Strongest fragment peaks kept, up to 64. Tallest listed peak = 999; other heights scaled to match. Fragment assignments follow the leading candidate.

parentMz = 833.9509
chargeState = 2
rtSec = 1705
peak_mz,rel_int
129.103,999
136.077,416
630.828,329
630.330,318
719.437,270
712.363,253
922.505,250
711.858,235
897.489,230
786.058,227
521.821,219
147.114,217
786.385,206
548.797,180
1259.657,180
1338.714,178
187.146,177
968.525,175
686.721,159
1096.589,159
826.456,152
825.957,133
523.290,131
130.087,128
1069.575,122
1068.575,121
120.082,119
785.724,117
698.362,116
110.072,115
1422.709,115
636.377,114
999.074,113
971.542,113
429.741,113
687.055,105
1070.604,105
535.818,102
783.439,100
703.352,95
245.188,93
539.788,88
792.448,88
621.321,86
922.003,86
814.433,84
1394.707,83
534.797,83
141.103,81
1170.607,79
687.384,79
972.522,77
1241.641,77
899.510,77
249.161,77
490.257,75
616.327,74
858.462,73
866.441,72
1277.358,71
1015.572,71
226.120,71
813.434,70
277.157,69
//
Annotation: y1 +K 147.114 | y4 +NYV 523.290 | y5 +L 636.377 | y6 +F 783.439 | y7 +N 897.489 | y8 +A 968.525 | y9 +T 1069.575 | y10 +T 1170.607 | y11 +A 1241.641 | y12 +P 1338.714 | y1-H2O 129.103 | y1-NH3 130.087 | b9-H2O 866.441 | imm F 120.082 | imm Y 136.077
Top hit: EKAPATTANFLNYVK (very strong, 99%)
Mods: none; Elemental formula: C76H119N19O23; Theoretical neutral mass: 1665.8726 Da; Precursor mass error: +8.8 ppm; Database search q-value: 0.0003; Measured neutral mass: 1665.887 Da; Residues the ladder does not order: E1-A3, N12-V14

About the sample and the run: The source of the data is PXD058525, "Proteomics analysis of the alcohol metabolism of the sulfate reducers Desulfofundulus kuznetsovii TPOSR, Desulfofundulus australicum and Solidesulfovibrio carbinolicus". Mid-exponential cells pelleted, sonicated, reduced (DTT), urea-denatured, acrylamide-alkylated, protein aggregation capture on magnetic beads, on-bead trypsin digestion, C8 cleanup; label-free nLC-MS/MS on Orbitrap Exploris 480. Experimental condition: material: cells; genotype: wild type; treatment: electron donor: ethanol; dose: 20 mM; medium: sulfate basal medium with cobalt and vitamin B12; time: mid-exponential phase. The proteins underwent trypsin digestion. Mass spectrometer: Orbitrap Exploris 480. Fragmentation method: HCD.